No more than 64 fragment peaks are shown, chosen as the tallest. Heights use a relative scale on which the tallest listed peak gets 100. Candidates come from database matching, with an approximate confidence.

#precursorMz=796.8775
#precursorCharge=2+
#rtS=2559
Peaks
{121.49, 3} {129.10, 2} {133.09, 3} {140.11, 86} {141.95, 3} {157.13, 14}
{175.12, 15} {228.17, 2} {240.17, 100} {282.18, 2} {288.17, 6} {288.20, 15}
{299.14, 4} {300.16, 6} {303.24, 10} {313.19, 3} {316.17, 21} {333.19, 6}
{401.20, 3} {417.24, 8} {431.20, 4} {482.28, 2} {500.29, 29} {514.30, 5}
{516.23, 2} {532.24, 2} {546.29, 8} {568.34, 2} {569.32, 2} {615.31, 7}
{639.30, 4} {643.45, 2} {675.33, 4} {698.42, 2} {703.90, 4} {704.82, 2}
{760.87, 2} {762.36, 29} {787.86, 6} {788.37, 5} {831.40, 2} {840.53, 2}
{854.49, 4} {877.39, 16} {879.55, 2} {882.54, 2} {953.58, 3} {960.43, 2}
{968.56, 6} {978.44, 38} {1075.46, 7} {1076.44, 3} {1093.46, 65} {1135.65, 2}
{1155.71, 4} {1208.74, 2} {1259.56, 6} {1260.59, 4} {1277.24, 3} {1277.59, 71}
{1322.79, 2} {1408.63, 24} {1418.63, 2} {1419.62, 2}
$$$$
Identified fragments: 175.12: y1; 288.20: y2; 417.24: y3; 546.29: y4; 675.33: y5; 762.36: y6; 877.39: y7; 978.44: y8; 1093.46: y9; 1277.59: y10; 639.30: y10^2; 1408.63: y11; 704.82: y11^2; 316.17: b2; 500.29: b3; 615.31: b4; 831.40: b6; 1418.63: b11; 960.43: y8-H2O; 1075.46: y9-H2O; 1076.44: y9-NH3; 299.14: b2-NH3; 482.28: b3-H2O; 157.13: a1; 288.17: a2; 300.16: K[Propionyl]D internal; 401.20: K[Propionyl]DT internal; 431.20: MK[Propionyl]D internal; 516.23: K[Propionyl]DTD internal; 532.24: MK[Propionyl]DT internal; 1419.62: b11+i
Possible peptides:
1) K[Propionyl]MK[Propionyl]DTDSEEEIR, 0.90
Chemical formula: C65H109N17O27S | Calculated monoisotopic mass: 1591.7400 Da | Explained intensity: 59% | Taxon: Homo sapiens | Neutral mass: 1591.740 Da | Residues the ladder does not order: none

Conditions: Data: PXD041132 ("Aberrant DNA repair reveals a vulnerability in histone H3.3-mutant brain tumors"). Organism of origin: Homo sapiens. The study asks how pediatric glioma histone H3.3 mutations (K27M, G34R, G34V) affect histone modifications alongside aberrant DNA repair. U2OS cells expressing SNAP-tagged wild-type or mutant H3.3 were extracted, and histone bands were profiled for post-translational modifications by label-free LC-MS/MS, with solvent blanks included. Recorded for this sample: strain: U2OS; material: cells (histone gel bands from total extract). Cleavage enzyme: trypsin. Which instrument and fragmentation? Q Exactive HF and HCD.